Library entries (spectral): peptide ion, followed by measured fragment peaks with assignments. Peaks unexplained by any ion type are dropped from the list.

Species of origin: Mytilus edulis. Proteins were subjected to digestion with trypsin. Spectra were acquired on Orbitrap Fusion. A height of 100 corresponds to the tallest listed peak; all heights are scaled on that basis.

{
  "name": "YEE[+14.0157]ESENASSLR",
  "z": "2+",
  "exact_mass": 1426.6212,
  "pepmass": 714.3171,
  "peaks": [[136.076, 55, "imm Y"], [175.120, 13, "y(1)"], [245.114, 8, "int(EE[+14.0157]-CO)"], [255.100, 14, "int(EE[+14.0157]-H2O)"], [265.119, 69, "a(2)"], [273.109, 13, "int(EE[+14.0157])"], [293.115, 67, "b(2)"], [375.238, 14, "y(3)"], [436.175, 11, "b(3)"], [462.269, 21, "y(4)"], [533.307, 24, "y(5)"], [559.264, 12, "y(10)-H2O 2+"], [647.350, 38, "y(6)"], [776.391, 27, "y(7)"], [845.422, 6, "y(8)-H2O"], [846.398, 6, "y(8)-NH3"], [863.425, 100, "y(8)"], [992.468, 55, "y(9)"], [1135.527, 83, "y(10)"], [1264.565, 9, "y(11)"]]
}
Certainty: fairly confident

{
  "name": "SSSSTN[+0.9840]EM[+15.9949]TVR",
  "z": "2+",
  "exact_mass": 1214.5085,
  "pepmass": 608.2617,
  "peaks": [[147.077, 42, "a(2)"], [157.062, 37, "b(2)-H2O"], [175.071, 60, "b(2)"], [175.120, 21, "y(1)"], [244.094, 45, "b(3)-H2O"], [274.187, 16, "y(2)"], [522.276, 28, "y(4)"], [587.319, 22, "y(5)-CH4SO"], [651.317, 30, "y(5)"], [702.345, 48, "y(6)-CH4SO"], [766.347, 100, "y(6)"], [803.392, 20, "y(7)-CH4SO"], [867.398, 54, "y(7)"], [890.432, 20, "y(8)-CH4SO"], [954.428, 38, "y(8)"], [977.463, 22, "y(9)-CH4SO"], [1041.450, 32, "y(9)"]]
}
Certainty: confident

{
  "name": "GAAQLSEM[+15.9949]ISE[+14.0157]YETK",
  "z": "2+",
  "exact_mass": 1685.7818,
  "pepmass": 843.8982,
  "peaks": [[200.104, 85, "b(3)"], [248.162, 43, "y(2)"], [313.189, 10, "int(AQL)"], [328.163, 26, "b(4)"], [359.198, 9, "y(3)-H2O"], [377.205, 17, "y(3)"], [441.248, 11, "b(5)"], [540.271, 22, "y(4)"], [683.328, 21, "y(5)"], [735.351, 19, "y(12)-H2O 2+"], [770.359, 60, "y(6)"], [1030.475, 26, "y(8)"], [1159.511, 36, "y(9)"], [1182.552, 54, "y(10)-CH4SO"], [1246.549, 100, "y(10)"], [1295.633, 17, "y(11)-CH4SO"], [1359.640, 32, "y(11)"]]
}
Certainty: fairly confident

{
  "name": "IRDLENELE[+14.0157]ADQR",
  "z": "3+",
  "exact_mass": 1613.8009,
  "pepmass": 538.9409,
  "peaks": [[175.120, 12, "y(1)"], [226.083, 6, "int(EN-H2O)"], [244.094, 7, "int(EN)"], [253.166, 3, "b(2)-NH3"], [285.168, 4, "y(2)-H2O"], [286.152, 11, "y(2)-NH3"], [303.179, 99, "y(2)"], [307.650, 9, "y(5)-H2O 2+"], [371.202, 3, "b(6) 2+"], [385.222, 9, "b(3)"], [401.182, 5, "y(3)-NH3"], [418.206, 15, "y(3)"], [435.722, 8, "b(7) 2+"], [472.220, 3, "y(4)-NH3"], [489.244, 45, "y(4)"], [498.307, 10, "b(4)"], [599.355, 7, "a(5)"], [627.350, 35, "b(5)"], [632.304, 100, "y(5)"], [724.365, 5, "b(6)-NH3"], [741.393, 39, "b(6)"], [745.388, 26, "y(6)"], [842.439, 30, "a(7)"], [853.409, 10, "b(7)-NH3"], [870.436, 93, "b(7)"], [955.525, 7, "a(8)"], [966.502, 4, "b(8)-NH3"], [983.521, 23, "b(8)"]]
}
Certainty: fairly confident